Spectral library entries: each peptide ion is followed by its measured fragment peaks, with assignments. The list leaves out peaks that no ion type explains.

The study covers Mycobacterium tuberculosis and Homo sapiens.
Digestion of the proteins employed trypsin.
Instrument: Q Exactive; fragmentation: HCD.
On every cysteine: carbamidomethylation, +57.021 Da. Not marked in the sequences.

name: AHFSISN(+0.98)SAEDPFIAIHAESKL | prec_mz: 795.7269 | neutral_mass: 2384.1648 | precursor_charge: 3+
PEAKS
102.0548	8% [imm. E]
110.0710	23% [imm. H]
120.0804	18% [imm. F]
173.1275	8% [SI-CO internal]
181.1076	17% [a2]
201.1224	7% [SI internal]
209.1022	100% [b2]
216.1331	14% [SK internal]
217.1325	21% [PF-CO internal]
245.1271	19% [PF internal]
260.1955	7% [y2]
322.1860	9% [AIH internal]
347.2271	10% [y3]
356.1698	37% [b3]
358.2109	7% [PFI internal]
425.1889	11% [b4-H2O]
429.2479	8% [PFIA internal]
443.2010	13% [b4]
538.2737	16% [b5-H2O]
547.3065	12% [y5]
556.2849	9% [b5]
613.3481	13% [y11 2+]
684.3640	28% [y6]
758.3439	6% [b7]
797.4487	11% [y7]
827.3661	6% [b8-H2O]
845.3787	7% [b8]
868.4844	25% [y8]
981.5681	11% [y9]
1160.4851	15% [b11]
1225.6896	17% [y11]
Confidence: fairly high